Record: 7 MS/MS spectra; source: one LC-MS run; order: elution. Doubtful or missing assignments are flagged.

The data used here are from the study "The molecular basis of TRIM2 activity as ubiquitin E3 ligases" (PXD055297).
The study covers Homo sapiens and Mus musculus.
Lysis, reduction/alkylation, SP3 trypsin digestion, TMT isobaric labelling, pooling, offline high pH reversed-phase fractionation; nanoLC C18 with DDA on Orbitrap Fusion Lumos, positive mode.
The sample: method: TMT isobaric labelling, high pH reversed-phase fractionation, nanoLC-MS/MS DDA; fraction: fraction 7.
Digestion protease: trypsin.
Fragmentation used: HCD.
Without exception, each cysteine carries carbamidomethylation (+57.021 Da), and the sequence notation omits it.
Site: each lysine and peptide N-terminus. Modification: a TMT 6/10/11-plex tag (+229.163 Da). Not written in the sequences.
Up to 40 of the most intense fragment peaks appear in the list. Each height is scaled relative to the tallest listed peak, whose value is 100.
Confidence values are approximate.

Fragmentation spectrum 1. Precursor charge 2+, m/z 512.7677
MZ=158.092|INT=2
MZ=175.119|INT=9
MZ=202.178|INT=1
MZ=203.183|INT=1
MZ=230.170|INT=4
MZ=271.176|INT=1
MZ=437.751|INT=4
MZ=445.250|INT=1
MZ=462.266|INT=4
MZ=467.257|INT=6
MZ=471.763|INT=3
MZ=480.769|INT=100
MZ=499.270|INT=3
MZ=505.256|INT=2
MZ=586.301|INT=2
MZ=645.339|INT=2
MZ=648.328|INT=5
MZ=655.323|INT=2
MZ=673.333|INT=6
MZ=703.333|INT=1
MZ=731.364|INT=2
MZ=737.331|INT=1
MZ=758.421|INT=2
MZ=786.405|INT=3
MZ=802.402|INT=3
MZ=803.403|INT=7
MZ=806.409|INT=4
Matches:
  M(ox)GESSLR: probable, 90%
PTMs: oxidation on M1; Molecular formula: C38[13C]4H74N11[15N]O15S; Share of listed intensity explained: 76%; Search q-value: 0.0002; Measured neutral mass: 1023.521 Da
Peak annotations:
- 158.092: y1-NH3
- 175.119: y1
- 230.170: tag ion
- 271.176: y2-NH3
- 462.266: y4
- 480.769: parent-CH4SO++
- 499.270: b3-CH4SO
- 586.301: b4-CH4SO
- 648.328: y6
- 673.333: b5-CH4SO
- 737.331: b5

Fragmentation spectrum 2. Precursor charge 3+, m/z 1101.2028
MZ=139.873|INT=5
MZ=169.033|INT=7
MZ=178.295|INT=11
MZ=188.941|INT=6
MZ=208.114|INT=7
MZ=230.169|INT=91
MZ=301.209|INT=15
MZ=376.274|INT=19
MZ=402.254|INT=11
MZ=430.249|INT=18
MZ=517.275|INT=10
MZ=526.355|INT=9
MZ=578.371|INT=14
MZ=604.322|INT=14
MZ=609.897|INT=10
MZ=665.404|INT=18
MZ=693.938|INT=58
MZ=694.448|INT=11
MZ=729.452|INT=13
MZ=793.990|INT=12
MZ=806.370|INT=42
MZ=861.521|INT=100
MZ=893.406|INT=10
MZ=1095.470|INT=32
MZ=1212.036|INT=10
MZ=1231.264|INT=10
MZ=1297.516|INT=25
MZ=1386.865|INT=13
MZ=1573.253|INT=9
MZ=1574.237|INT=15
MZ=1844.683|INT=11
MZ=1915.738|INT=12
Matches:
  AESSSDSSDSDSSEDEAPAKPVSTTK: confident, 99%
PTMs: only the fixed ones; Molecular formula: C126[13C]12H224N31[15N]3O58; Share of listed intensity explained: 87%; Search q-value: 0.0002; Source protein: Nucleolar and coiled-body phosphoprotein 1 (Nolc1, E9Q5C9); Taxon: Mus musculus; Measured neutral mass: 3300.587 Da
Peak annotations:
- 230.169: tag ion
- 301.209: b1
- 376.274: y1
- 402.254: a2
- 430.249: b2
- 517.275: b3
- 526.355: int(PAK)
- 578.371: y3
- 604.322: b4
- 609.897: y7++
- 665.404: y4
- 693.938: y9++
- 729.452: y10++
- 793.990: y11++
- 806.370: b6
- 861.521: y6
- 893.406: b7
- 1095.470: b9
- 1212.036: b20-H2O++
- 1297.516: b11
- 1386.865: y9
- 1844.683: b16
- 1915.738: b17

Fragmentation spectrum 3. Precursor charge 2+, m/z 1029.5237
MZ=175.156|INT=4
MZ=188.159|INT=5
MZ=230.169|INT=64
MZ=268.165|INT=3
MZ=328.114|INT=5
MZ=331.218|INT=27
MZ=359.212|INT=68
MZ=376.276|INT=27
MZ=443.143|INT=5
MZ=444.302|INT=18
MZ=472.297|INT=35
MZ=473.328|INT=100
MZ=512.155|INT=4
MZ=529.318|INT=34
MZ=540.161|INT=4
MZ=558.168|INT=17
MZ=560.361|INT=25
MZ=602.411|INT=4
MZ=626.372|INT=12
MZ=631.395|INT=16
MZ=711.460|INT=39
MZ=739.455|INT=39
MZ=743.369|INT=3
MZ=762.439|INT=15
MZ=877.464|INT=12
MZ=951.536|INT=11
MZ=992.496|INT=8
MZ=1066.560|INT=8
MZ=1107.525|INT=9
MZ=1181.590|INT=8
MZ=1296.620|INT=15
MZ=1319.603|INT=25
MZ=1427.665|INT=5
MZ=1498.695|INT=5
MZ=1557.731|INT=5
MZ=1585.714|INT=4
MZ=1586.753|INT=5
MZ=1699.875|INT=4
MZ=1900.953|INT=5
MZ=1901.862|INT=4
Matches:
  ELGPLPDDDDMASPK: confident, 99%
PTMs: only the fixed ones; Molecular formula: C83[13C]8H146N18[15N]2O31S; Share of listed intensity explained: 95%; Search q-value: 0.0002; Measured neutral mass: 2057.033 Da
Peak annotations:
- 230.169: tag ion
- 268.165: int(LGP)
- 328.114: int(PDD)
- 331.218: a1
- 359.212: b1
- 376.276: y1
- 443.143: int(PDDD)
- 444.302: a2
- 472.297: b2
- 473.328: y2
- 529.318: b3
- 558.168: int(PDDDD)
- 560.361: y3
- 626.372: b4
- 631.395: y4
- 711.460: a5
- 739.455: b5
- 762.439: y5
- 877.464: y6
- 951.536: b7
- 992.496: y7
- 1066.560: b8
- 1107.525: y8
- 1181.590: b9
- 1296.620: b10
- 1319.603: y10
- 1427.665: b11
- 1498.695: b12
- 1557.731: a13
- 1585.714: b13
- 1586.753: y13

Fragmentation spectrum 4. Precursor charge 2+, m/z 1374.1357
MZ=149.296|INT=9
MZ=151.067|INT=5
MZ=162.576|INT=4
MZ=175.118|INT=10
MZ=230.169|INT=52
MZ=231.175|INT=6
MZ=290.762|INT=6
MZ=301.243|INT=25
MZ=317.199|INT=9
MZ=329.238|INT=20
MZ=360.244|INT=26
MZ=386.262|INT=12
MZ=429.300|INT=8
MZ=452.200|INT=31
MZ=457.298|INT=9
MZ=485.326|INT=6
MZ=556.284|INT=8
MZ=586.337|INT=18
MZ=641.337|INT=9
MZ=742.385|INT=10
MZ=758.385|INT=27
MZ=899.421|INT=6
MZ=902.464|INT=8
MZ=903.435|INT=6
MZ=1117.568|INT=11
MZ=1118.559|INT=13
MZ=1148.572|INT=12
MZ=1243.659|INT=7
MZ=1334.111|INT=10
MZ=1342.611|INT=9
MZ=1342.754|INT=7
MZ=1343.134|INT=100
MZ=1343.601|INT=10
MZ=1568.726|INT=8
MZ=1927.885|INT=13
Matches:
  VGAEGDSGFVSSEDVFETGPAM(ox)ASR: probable, 90%
PTMs: oxidation on M22; Molecular formula: C113[13C]4H180N29[15N]O44S; Share of listed intensity explained: 40%; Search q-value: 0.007; Source protein: Neuronal cell adhesion molecule (Nrcam, Q810U4); Taxon: Mus musculus; Measured neutral mass: 2746.257 Da
Peak annotations:
- 175.118: y1
- 230.169: tag ion
- 301.243: a1
- 329.238: b1
- 386.262: b2
- 429.300: a3
- 457.298: b3
- 586.337: b4
- 641.337: y7-CH4SO
- 742.385: y8-CH4SO
- 758.385: b6
- 1148.572: b10

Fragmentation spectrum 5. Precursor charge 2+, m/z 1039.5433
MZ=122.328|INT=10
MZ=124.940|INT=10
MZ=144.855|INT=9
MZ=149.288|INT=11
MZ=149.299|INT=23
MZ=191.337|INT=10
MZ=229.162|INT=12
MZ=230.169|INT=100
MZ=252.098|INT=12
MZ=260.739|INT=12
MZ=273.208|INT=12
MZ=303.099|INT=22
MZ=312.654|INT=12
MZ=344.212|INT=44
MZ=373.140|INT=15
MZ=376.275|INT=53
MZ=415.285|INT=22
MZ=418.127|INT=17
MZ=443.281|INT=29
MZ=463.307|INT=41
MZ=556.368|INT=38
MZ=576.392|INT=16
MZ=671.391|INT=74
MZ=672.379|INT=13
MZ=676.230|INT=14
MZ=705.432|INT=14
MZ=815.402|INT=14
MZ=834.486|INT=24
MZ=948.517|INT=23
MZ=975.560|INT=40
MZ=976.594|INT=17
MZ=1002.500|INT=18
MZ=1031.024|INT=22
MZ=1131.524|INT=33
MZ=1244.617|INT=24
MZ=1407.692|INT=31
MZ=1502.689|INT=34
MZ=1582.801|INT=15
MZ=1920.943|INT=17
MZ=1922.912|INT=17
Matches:
  NVLDSEDEIEELSK: confident, 99%
PTMs: only the fixed ones; Molecular formula: C83[13C]8H150N18[15N]2O34; Share of listed intensity explained: 63%; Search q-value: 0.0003; Measured neutral mass: 2077.072 Da
Peak annotations:
- 230.169: tag ion
- 344.212: b1
- 376.275: y1
- 415.285: a2
- 443.281: b2
- 463.307: y2
- 556.368: b3
- 576.392: y3
- 671.391: b4
- 705.432: y4
- 834.486: y5
- 1002.500: b7
- 1031.024: parent-NH3++
- 1131.524: b8
- 1244.617: b9
- 1407.692: y10
- 1502.689: b11

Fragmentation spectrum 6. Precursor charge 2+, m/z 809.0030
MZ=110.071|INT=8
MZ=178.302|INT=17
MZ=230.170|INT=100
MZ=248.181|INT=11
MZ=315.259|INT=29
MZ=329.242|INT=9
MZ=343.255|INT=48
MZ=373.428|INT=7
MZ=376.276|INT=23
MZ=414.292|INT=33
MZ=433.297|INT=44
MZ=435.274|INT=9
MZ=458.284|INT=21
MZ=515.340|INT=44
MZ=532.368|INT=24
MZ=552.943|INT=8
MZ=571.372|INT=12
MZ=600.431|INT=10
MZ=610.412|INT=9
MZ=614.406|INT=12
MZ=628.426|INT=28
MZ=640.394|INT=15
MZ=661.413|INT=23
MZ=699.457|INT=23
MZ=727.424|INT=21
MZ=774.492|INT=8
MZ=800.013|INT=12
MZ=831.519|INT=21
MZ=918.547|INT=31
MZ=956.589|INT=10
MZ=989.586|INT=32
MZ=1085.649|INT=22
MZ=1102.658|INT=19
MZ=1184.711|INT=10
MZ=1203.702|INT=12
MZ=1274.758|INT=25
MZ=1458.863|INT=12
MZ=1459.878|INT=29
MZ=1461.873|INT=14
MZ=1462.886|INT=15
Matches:
  IATLASGLEVGK: confident, 99%
PTMs: only the fixed ones; Molecular formula: C67[13C]8H131N15[15N]2O21; Share of listed intensity explained: 73%; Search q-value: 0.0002; Measured neutral mass: 1615.991 Da
Peak annotations:
- 230.170: tag ion
- 315.259: a1
- 343.255: b1
- 376.276: y1
- 414.292: b2
- 433.297: y2
- 515.340: b3
- 532.368: y3
- 600.431: a4
- 610.412: b4-H2O
- 628.426: b4
- 661.413: y4
- 699.457: b5
- 774.492: y5
- 831.519: y6
- 918.547: y7
- 956.589: b8
- 989.586: y8
- 1085.649: b9
- 1102.658: y9
- 1184.711: b10
- 1203.702: y10
- 1274.758: y11

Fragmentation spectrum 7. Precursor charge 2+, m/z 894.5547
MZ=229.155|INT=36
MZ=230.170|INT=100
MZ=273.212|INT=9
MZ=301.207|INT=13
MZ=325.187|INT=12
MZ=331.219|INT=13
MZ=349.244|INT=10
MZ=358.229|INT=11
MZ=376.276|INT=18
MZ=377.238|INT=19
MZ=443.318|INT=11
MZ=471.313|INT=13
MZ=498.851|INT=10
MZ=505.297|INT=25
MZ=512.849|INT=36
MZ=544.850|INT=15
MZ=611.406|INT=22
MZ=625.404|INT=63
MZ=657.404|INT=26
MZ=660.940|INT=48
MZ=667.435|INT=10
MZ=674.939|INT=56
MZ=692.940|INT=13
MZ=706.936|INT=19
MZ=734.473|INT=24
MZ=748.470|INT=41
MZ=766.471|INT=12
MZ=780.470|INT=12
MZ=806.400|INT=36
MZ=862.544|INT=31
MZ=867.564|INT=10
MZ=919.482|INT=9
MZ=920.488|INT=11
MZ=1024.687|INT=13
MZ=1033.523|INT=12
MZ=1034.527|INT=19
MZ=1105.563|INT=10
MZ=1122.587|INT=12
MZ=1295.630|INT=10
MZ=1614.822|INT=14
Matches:
  TPVIAGGIFVIDK: possible, 60%
Measured neutral mass: 1787.095 Da
Peak annotations:
- 230.170: tag ion
- 331.219: b1
- 376.276: y1